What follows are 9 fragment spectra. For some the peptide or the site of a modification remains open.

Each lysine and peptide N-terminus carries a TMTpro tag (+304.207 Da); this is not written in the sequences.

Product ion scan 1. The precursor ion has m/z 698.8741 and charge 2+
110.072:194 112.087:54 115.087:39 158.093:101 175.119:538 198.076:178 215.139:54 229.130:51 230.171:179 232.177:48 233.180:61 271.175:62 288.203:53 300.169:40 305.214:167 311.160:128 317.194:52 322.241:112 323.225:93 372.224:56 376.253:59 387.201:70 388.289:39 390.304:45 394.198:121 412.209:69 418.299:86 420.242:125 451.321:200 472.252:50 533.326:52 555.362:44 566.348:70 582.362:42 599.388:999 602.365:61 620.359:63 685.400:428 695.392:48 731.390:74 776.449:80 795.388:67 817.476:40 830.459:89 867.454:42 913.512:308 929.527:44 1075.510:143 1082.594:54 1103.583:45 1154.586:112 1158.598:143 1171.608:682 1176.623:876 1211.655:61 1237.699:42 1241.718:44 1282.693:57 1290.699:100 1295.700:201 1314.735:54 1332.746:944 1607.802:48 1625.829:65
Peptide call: DLN(deam)M(ox)VVSAAR (confidence 60%) / none of these (confidence 40%)
Peak assignments: y1 at 175.119, y3 at 317.194, y6 at 602.365, b1 at 420.242, b2 at 533.326, b4 at 795.388, y1-NH3 at 158.093, y2-NH3 at 229.130, y3-NH3 at 300.169, y4-NH3 at 387.201, y7-CH4SO at 685.400, y7-H2O at 731.390, y9-CH4SO at 913.512, b5-CH4SO at 830.459, b6-CH4SO at 929.527, a3 at 620.359, imm(R-NH3) at 112.087, tag ion at 305.214

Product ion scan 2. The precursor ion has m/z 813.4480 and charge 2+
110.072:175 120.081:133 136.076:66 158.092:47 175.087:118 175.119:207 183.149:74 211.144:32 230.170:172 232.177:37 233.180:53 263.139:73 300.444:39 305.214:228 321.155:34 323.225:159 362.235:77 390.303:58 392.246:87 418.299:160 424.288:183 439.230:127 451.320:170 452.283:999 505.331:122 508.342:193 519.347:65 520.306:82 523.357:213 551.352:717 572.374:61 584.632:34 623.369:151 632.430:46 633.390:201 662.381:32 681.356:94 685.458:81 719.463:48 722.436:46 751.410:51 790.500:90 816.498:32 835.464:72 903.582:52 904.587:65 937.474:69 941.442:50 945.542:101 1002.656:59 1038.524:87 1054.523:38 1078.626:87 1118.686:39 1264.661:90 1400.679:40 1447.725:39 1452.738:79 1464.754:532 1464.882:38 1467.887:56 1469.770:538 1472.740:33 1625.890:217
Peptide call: GPILMELQ(deam)TYR (confidence 90%)
Molecular formula: C67[13C]7H121N15[15N]2O21S
Theoretical neutral mass: 1624.8819 Da
Cleavages seen: 7 of 10
Order not fixed by the main ion series: P2-I3, L7-Q8, T9-Y10
Peak assignments: y1 at 175.119, y3 at 439.230, y5 at 681.356, y7 at 941.442, y8 at 1054.523, y10 at 1264.661, b1 at 362.235, b3 at 572.374, b4 at 685.458, b5 at 816.498, b6 at 945.542, y1-NH3 at 158.092, y2-NH3 at 321.155, prec at 1625.890, imm(Y) at 136.076, tag ion at 305.214

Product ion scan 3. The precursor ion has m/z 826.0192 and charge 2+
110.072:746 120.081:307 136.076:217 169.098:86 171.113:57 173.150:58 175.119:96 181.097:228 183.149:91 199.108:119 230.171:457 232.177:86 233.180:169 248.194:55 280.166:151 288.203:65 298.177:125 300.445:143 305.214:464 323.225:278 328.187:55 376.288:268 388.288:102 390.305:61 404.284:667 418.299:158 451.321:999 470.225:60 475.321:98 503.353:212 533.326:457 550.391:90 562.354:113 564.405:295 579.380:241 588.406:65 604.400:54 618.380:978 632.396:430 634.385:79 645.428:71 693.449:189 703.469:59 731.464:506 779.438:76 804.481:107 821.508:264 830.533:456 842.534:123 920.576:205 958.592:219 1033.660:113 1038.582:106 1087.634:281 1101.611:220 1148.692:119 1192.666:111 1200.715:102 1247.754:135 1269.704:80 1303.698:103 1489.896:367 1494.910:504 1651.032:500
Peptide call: VVDIVQELK (confidence 99%)
Molecular formula: C63[13C]14H133N13[15N]4O21
Theoretical neutral mass: 1650.0213 Da
Cleavages seen: 8 of 8
From protein: Pyridoxal kinase (PDXK, O00764)
Location: 94-102
Protein's organism: Homo sapiens
Order not fixed by the main ion series: none
Peak assignments: y1 at 451.321, y2 at 564.405, y3 at 693.449, y4 at 821.508, y5 at 920.576, y6 at 1033.660, y7 at 1148.692, y8 at 1247.754, b1 at 404.284, b2 at 503.353, b3 at 618.380, b4 at 731.464, b5 at 830.533, b6 at 958.592, b7 at 1087.634, b8 at 1200.715, y4-NH3 at 804.481, a1 at 376.288, a4 at 703.469, prec at 1651.032, int(VDI) at 328.187, tag ion at 305.214

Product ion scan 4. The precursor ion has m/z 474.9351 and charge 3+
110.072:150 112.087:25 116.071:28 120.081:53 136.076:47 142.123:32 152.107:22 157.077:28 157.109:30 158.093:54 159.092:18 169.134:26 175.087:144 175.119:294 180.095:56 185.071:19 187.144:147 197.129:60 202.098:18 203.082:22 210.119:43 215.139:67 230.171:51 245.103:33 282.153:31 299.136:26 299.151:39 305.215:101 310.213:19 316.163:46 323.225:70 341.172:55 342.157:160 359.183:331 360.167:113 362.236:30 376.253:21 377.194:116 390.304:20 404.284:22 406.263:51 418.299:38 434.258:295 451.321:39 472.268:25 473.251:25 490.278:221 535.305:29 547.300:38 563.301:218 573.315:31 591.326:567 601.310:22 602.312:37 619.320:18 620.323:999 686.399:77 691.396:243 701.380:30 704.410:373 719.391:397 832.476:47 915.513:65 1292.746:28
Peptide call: EEGVLTLW(ox)R (confidence 90%)
Molecular formula: C58[13C]7H104N14[15N]2O19
Theoretical neutral mass: 1421.7839 Da
Cleavages seen: 8 of 8
From protein: Mitochondrial 2-oxoglutarate/malate carrier protein (SLC25A11, Q02978)
Location: 174-182
Protein's organism: Homo sapiens
Order not fixed by the main ion series: none
Peak assignments: y1 at 175.119, y2 at 377.194, y3 at 490.278, y4 at 591.326, y5 at 704.410, b1 at 434.258, b2 at 563.301, b3 at 620.323, b4 at 719.391, b5 at 832.476, y1-H2O at 157.109, y1-NH3 at 158.093, y2-H2O at 359.183, y2-NH3 at 360.167, y3-H2O at 472.268, y3-NH3 at 473.251, y4-H2O at 573.315, y5-H2O at 686.399, b3-H2O at 602.312, b4-H2O at 701.380, b6-H2O at 915.513, a1 at 406.263, a2 at 535.305, a4 at 691.396, int(LT-CO) at 187.144, int(LT-H2O) at 197.129, int(LT) at 215.139, imm(R-NH3) at 112.087, imm(W) at 159.092, tag ion at 305.215

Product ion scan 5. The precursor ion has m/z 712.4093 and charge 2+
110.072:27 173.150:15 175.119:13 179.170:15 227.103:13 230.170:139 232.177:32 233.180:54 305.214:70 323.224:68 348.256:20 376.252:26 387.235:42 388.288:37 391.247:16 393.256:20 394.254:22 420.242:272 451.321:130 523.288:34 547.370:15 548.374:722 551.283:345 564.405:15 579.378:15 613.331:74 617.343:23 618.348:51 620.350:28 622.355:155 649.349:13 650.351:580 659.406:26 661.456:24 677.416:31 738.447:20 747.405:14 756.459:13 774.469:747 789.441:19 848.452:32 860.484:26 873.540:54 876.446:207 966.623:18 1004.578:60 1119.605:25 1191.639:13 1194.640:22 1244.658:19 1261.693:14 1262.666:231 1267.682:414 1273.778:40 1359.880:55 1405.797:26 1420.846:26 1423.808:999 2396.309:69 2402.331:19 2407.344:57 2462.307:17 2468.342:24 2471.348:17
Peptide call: DMVPEPK (confidence 99%)
Molecular formula: C51[13C]14H108N10[15N]4O18S
Theoretical neutral mass: 1422.8038 Da
Cleavages seen: 6 of 6
From protein: Cytochrome c oxidase subunit 5A, mitochondrial (COX5A, P20674)
Location: 81-87
Protein's organism: Homo sapiens
Order not fixed by the main ion series: none
Peak assignments: y1 at 451.321, y2 at 548.374, y3 at 677.416, y4 at 774.469, y5 at 873.540, y6 at 1004.578, b1 at 420.242, b2 at 551.283, b3 at 650.351, b4 at 747.405, b5 at 876.446, y3-H2O at 659.406, y4-H2O at 756.459, a2 at 523.288, a3 at 622.355, a5 at 848.452, prec at 1423.808, int(PE) at 227.103, tag ion at 305.214

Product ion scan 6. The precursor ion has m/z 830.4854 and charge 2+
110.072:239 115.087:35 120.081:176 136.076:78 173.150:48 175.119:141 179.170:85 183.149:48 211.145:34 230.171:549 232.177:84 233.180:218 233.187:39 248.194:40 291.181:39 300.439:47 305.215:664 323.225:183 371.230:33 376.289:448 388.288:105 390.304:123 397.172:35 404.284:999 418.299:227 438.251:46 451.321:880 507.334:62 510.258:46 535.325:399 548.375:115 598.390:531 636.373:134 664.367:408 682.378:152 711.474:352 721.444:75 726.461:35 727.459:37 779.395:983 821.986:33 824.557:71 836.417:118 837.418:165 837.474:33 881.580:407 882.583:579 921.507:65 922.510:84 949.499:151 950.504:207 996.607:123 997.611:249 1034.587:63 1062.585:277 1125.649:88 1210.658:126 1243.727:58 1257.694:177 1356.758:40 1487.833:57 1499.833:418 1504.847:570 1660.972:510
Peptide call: VMEN(deam)GLLFK (confidence 99%)
Molecular formula: C64[13C]14H128N12[15N]4O20S
Theoretical neutral mass: 1658.9563 Da
Cleavages seen: 8 of 8
From protein: Glycerol-3-phosphate dehydrogenase 1-like protein (GPD1L, Q8N335)
Location: 172-180
Protein's organism: Homo sapiens
Order not fixed by the main ion series: none
Peak assignments: y1 at 451.321, y2 at 598.390, y3 at 711.474, y4 at 824.557, y5 at 881.580, y6 at 996.607, y7 at 1125.649, b1 at 404.284, b2 at 535.325, b3 at 664.367, b4 at 779.395, b5 at 836.417, b6 at 949.499, b7 at 1062.585, a1 at 376.289, a2 at 507.334, a3 at 636.373, a6 at 921.507, a7 at 1034.587, imm(F) at 120.081, tag ion at 305.215

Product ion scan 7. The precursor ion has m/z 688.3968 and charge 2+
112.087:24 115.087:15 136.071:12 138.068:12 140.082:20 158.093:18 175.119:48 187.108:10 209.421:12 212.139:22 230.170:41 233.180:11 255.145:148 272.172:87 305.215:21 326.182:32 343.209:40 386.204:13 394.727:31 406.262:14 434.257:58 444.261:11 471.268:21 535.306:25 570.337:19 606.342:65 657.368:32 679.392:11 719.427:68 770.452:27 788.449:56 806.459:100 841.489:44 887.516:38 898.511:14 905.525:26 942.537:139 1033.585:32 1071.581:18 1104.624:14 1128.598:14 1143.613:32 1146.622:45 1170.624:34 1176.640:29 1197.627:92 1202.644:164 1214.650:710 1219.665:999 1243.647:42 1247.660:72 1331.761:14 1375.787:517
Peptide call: ETALSVQAPR (confidence 99%)
Molecular formula: C53[13C]7H103N15[15N]2O19
Theoretical neutral mass: 1374.7792 Da
Cleavages seen: 9 of 9
From protein: Xin actin-binding repeat-containing protein 1 (XIRP1, Q702N8)
Location: 1170-1179
Protein's organism: Homo sapiens
Order not fixed by the main ion series: none
Peak assignments: y1 at 175.119, y2 at 272.172, y3 at 343.209, y4 at 471.268, y5 at 570.337, y6 at 657.368, y7 at 770.452, y8 at 841.489, y9 at 942.537, b1 at 434.257, b2 at 535.306, b3 at 606.342, b4 at 719.427, b5 at 806.459, b6 at 905.525, b7 at 1033.585, b8 at 1104.624, y1-NH3 at 158.093, y2-NH3 at 255.145, y3-NH3 at 326.182, b5-H2O at 788.449, b6-H2O at 887.516, a1 at 406.262, prec-H2O++ at 679.392, prec at 1375.787, int(SVQA) at 386.204, imm(R-NH3) at 112.087, tag ion at 305.215

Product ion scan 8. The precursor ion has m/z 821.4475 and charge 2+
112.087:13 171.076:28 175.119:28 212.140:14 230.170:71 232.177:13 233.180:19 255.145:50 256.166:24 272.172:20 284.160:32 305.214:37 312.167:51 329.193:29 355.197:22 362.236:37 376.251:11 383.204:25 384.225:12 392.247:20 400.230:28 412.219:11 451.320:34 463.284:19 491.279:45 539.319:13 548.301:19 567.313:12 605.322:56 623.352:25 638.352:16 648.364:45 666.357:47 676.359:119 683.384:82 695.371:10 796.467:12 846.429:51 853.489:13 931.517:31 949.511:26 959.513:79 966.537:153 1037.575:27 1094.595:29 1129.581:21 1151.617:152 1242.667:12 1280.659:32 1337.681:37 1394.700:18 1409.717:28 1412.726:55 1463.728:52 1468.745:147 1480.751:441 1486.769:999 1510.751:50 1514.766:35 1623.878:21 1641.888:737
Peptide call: GEGGAP(ox)GLP(ox)GIAGPR (confidence 75%) / none of these (confidence 25%)
Peak assignments: y1 at 175.119, y2 at 272.172, y3 at 329.193, y4 at 400.230, y7 at 683.384, y8 at 796.467, y9 at 853.489, y10 at 966.537, y11 at 1037.575, y12 at 1094.595, y13 at 1151.617, y14 at 1280.659, b1 at 362.236, b2 at 491.279, b3 at 548.301, b4 at 605.322, b5 at 676.359, b7 at 846.429, b8 at 959.513, b10 at 1129.581, b11 at 1242.667, y2-NH3 at 255.145, y3-NH3 at 312.167, y4-NH3 at 383.204, y7-NH3 at 666.357, y10-NH3 at 949.511, a2 at 463.284, a5 at 648.364, a8 at 931.517, prec at 1641.888, int(P(ox)GL) at 284.160, int(AP(ox)GL) at 355.197, int(P(ox)GIAG) at 412.219, int(P(ox)GLP(ox)GI) at 567.313, imm(R-NH3) at 112.087, tag ion at 305.214

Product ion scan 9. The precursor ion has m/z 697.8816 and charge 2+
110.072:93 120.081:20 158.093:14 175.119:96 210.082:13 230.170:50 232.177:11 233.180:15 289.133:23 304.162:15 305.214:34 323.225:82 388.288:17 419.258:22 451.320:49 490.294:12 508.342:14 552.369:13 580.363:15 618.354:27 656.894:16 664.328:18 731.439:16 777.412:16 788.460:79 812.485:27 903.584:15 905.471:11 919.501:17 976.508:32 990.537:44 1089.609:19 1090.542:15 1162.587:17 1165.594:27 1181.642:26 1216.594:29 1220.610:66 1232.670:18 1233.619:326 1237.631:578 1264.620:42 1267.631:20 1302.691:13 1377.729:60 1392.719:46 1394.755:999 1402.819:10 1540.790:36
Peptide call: NAQLGMAVMR (confidence 90%)
Molecular formula: C52[13C]7H104N16[15N]2O16S2
Theoretical neutral mass: 1393.7495 Da
Cleavages seen: 9 of 9
From protein: Histone-lysine N-methyltransferase SMYD1 (SMYD1, Q8NB12)
Location: 389-398
Protein's organism: Homo sapiens
Order not fixed by the main ion series: none
Peak assignments: y1 at 175.119, y6 at 664.328, y7 at 777.412, y8 at 905.471, y9 at 976.508, b1 at 419.258, b2 at 490.294, b3 at 618.354, b4 at 731.439, b5 at 788.460, b6 at 919.501, b7 at 990.537, b8 at 1089.609, y1-NH3 at 158.093, y2-NH3 at 289.133, prec at 1394.755, tag ion at 305.214

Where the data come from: Biological source: Homo sapiens. Heart tissue reduced/alkylated (TCEP, chloroacetamide), SP3 Lys-C/trypsin digestion, TiO2 then Fe-NTA phosphopeptide enrichment, TMTpro labelling, high-pH reversed-phase fractionation into 12 fractions, nanoLC C18 on Q Exactive HF-X, DDA top15 HCD. Proteolysis: trypsin. Mass spectrometer used: Q Exactive HF-X. Charge deconvolution was applied to those fragments whose charge was readable.